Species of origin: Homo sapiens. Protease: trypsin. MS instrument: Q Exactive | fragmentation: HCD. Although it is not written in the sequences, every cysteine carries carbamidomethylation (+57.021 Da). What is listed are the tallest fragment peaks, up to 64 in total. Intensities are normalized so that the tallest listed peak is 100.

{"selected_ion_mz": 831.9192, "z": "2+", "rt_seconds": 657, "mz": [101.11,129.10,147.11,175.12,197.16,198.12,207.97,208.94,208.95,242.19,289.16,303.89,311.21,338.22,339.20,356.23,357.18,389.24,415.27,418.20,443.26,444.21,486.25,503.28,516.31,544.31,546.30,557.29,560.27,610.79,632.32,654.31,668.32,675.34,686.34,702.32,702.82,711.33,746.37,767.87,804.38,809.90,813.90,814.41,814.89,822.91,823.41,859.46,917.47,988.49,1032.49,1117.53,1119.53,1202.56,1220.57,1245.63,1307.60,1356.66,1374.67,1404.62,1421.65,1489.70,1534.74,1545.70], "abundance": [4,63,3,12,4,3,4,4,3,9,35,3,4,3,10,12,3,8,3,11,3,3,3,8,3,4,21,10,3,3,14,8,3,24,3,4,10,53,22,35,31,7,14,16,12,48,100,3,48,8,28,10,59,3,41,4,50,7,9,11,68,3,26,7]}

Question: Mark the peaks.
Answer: 175.12 y(1)+ +R; 289.16 y(2)+ +N; 418.20 y(3)+ +E; 546.30 y(4)+ +K; 675.34 y(5)+ +E; 804.38 y(6)+ +E; 917.47 y(7)+ +I; 1032.49 y(8)+ +D; 1119.53 y(9)+ +S; 560.27 y(9)++; 1220.57 y(10)+ +T; 610.79 y(10)++; 1307.60 y(11)+ +S; 654.31 y(11)++; 1421.65 y(12)+ +N; 711.33 y(12)++; 1534.74 y(13)+ +L; 767.87 y(13)++; 242.19 b(2)+ +KL; 356.23 b(3)+ +N; 443.26 b(4)+ +S; 544.31 b(5)+ +T; 746.37 b(7)+ +SD; 859.46 b(8)+ +I; 988.49 b(9)+ +E; 1117.53 b(10)+ +E; 1245.63 b(11)+ +K; 1374.67 b(12)+ +E; 1202.56 y(10)-H2O+; 1404.62 y(12)-NH3+; 702.32 y(12)-H2O++; 702.82 y(12)-NH3++; 338.22 b(3)-H2O+; 339.20 b(3)-NH3+; 1356.66 b(12)-H2O+; 101.11 a(1)+; 415.27 a(4)+; 516.31 a(5)+; 822.91 parent-H2O++; 823.41 parent-NH3++

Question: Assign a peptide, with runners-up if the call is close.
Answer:
1. KLNSTSDIEEKENR - confident

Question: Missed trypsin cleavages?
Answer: Missed cleavages: 2; C-terminal to K1 and K11.